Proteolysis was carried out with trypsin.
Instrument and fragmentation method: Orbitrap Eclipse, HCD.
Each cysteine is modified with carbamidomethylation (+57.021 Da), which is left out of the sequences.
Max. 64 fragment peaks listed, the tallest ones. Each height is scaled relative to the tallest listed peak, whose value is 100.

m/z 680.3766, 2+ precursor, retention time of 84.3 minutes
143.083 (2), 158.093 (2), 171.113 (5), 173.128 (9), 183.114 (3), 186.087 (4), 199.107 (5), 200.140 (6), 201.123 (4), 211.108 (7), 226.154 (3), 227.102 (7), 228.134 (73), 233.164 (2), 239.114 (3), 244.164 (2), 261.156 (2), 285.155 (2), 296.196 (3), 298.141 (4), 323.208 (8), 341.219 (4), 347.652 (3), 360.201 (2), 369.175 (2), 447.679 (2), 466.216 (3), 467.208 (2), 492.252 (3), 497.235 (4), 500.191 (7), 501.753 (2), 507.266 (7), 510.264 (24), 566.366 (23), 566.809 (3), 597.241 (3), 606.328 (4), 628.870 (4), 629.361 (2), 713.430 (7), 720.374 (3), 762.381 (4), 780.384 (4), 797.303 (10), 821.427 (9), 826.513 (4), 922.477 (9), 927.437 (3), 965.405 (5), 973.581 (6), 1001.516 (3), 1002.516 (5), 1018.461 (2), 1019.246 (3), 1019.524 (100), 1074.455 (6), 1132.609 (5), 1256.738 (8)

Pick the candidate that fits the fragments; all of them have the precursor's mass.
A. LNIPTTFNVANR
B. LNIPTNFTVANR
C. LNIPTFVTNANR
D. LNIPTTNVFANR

It is D, LNIPTTNVFANR. A count of matched b and y ions gives 10 for A, 9 for B, 9 for C and 12 for D.

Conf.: probable
Peak annotations: y3 = 360.20; y4 = 507.27; y5 = 606.33; y6 = 720.37; y7 = 821.43; y8 = 922.48; y9 = 1019.52; y9++ = 510.26; y10 = 1132.61; y10++ = 566.81; b2 = 228.13; b3 = 341.22; y1-NH3 = 158.09; y9-H2O = 1001.52; y9-NH3 = 1002.52; y9-NH3++ = 501.75; b2-NH3 = 211.11; b3-H2O = 323.21; a2 = 200.14; internal PT-CO = 171.11; internal AN = 186.09; internal PT = 199.11